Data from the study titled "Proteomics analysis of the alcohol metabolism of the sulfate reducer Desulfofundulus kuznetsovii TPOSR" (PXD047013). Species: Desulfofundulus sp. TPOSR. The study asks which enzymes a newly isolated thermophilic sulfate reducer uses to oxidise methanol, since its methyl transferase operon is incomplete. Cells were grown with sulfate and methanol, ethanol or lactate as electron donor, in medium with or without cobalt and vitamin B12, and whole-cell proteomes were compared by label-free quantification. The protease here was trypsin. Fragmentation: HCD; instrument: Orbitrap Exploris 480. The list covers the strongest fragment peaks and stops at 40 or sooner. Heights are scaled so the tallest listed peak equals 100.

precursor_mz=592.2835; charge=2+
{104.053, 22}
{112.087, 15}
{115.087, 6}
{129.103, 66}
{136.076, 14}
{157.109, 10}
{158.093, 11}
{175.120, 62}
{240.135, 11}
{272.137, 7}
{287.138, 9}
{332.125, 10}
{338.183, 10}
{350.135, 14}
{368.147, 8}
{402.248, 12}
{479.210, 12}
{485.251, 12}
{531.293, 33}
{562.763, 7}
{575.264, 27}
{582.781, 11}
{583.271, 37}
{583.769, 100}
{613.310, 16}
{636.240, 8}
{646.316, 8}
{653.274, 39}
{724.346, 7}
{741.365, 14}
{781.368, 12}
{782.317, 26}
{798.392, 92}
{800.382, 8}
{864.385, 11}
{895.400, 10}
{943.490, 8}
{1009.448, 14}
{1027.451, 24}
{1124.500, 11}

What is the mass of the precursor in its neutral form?
Applying (m/z − 1.00728) × 2 yields 1182.552 Da.

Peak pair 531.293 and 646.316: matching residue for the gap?
The residue matching the gap of 115.023 is aspartate (D), residue mass 115.027.

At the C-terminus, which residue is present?
It is arginine (R).

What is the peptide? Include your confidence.
RYSMDELNR - 99%

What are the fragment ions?
ion	m/z
M immonium	104.053
R-NH3 immonium	112.087
Y immonium	136.076
y1-H2O	157.109
y1-NH3	158.093
y1	175.120
y2-NH3	272.137
y3	402.248
y4	531.293
prec-H2O 2+	583.271
prec-NH3 2+	583.769
b5-NH3	636.240
y5	646.316
b5	653.274
b6	782.317
y7	864.385
b7	895.400
b8	1009.448
y8	1027.451

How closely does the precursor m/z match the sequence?
The mass error is +6.2 ppm, as the calculated m/z is 592.2799.